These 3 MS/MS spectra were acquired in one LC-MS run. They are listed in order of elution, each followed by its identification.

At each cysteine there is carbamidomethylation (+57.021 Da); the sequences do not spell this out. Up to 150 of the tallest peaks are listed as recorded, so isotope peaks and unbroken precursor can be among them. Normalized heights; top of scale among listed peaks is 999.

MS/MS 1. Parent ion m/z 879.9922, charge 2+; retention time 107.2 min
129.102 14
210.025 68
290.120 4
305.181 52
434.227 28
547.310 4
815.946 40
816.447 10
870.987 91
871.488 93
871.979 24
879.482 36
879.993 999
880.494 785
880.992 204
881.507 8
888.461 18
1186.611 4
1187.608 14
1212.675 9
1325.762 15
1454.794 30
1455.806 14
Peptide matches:
  MGTIESLRPVKIEGTK, probability 85%
Monoisotopic mass: 1757.9710 Da
Error: -0.6 ppm
Explained intensity: 92%
Peaks accounted for:
m/z 129.102: y1-18
m/z 290.120: b3
m/z 305.181: y3
m/z 434.227: y4
m/z 547.310: y5
m/z 870.987: p-18(2+)
m/z 871.488: p-18(2+) isotope
m/z 879.993: p(2+)
m/z 880.494: p(2+) isotope
m/z 880.992: p(2+) 2nd isotope
m/z 888.461: b8
m/z 1212.675: b11
m/z 1325.762: b12
m/z 1454.794: b13
m/z 1455.806: b13 isotope

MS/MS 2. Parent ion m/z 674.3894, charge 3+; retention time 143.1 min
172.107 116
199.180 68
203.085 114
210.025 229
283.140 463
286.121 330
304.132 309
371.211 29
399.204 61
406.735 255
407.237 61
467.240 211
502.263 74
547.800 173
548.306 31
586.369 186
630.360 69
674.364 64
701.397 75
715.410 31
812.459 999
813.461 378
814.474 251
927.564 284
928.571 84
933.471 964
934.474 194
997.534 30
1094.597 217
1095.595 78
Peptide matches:
  LIAKPGYALPGQPEGALIGR, probability 90%
Monoisotopic mass: 2020.1469 Da
Error: -0.3 ppm
Explained intensity: 53%
Peaks accounted for:
m/z 199.180: a2
m/z 283.140: int. PGQ
m/z 406.735: y8(2+)
m/z 407.237: y8(2+) isotope
m/z 502.263: int. PGYAL
m/z 547.800: y11(2+)
m/z 548.306: y11(2+) isotope
m/z 586.369: y6
m/z 715.410: y7
m/z 812.459: y8
m/z 813.461: y8 isotope
m/z 927.564: b9
m/z 928.571: b9 isotope
m/z 997.534: y10
m/z 1094.597: y11
m/z 1095.595: y11 isotope

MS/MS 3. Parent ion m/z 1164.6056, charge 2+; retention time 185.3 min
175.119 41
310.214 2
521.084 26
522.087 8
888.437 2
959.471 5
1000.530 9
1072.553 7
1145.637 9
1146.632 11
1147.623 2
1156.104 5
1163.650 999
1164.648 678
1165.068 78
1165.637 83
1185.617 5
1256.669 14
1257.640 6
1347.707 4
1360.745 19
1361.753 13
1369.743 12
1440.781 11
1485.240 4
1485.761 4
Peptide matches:
  FIEVFDHALANAPVSTEQALR, probability 90%
Monoisotopic mass: 2327.1910 Da
Error: +2.4 ppm
Explained intensity: 6%
Peaks accounted for:
m/z 175.119: y1
m/z 888.437: b7
m/z 959.471: b8
m/z 1000.530: y9
m/z 1072.553: b9
m/z 1156.104: p-17(2+)
m/z 1185.617: y11
m/z 1256.669: y12
m/z 1257.640: b11
m/z 1369.743: y13
m/z 1440.781: y14

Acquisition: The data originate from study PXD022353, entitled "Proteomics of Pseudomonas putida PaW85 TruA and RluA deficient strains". The sample under study is from Pseudomonas putida KT2440. Sample details: strain: PaW85 (KT2440 isogenic); material: whole cells; genotype: rluA deletion; medium: M9 glucose + casamino acids; time: mid-log phase. Proteolysis: trypsin. Instrument used: LTQ Orbitrap XL.